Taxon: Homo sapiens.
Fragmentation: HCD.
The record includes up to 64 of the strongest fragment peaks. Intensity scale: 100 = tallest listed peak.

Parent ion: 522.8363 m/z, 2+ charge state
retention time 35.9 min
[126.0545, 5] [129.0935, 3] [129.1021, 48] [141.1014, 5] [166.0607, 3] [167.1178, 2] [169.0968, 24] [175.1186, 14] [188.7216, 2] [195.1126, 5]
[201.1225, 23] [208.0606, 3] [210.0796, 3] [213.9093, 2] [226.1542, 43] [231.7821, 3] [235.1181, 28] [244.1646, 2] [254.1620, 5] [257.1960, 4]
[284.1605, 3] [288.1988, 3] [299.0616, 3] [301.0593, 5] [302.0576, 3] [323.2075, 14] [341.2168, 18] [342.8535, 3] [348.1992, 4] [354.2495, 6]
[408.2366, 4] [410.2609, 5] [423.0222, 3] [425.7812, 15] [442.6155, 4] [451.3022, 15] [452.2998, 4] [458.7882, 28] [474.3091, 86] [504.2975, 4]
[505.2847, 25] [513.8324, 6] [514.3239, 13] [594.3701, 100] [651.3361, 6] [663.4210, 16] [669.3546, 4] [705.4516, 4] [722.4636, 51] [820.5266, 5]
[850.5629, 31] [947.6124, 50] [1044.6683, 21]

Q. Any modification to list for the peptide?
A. Modifications to report: none.

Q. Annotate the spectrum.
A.
129.1021 → y_1-H2O+
167.1178 → a_2+
195.1126 → b_2+
226.1542 → b_4++
244.1646 → y_2+
254.1620 → int(PR)
257.1960 → int(KK)
323.2075 → b_3+
341.2168 → y_3+
354.2495 → int(PKK)
425.7812 → y_7++
451.3022 → b_4+
474.3091 → y_8++
513.8324 → p-H2O++
514.3239 → p-NH3++
594.3701 → y_5+
722.4636 → y_6+
850.5629 → y_7+
947.6124 → y_8+
1044.6683 → p+

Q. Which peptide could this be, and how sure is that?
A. {"PPKKPRPPK": 0.99}

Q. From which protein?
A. SH3 domain-containing kinase-binding protein 1 (SH3KBP1, Q96B97), residues 399 to 407.

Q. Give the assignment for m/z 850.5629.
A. The identity of the m/z 850.5629 peak is y_7+: the last 7 residues (KKPRPPK), charge 1+.

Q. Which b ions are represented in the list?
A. b2, b3 and b4.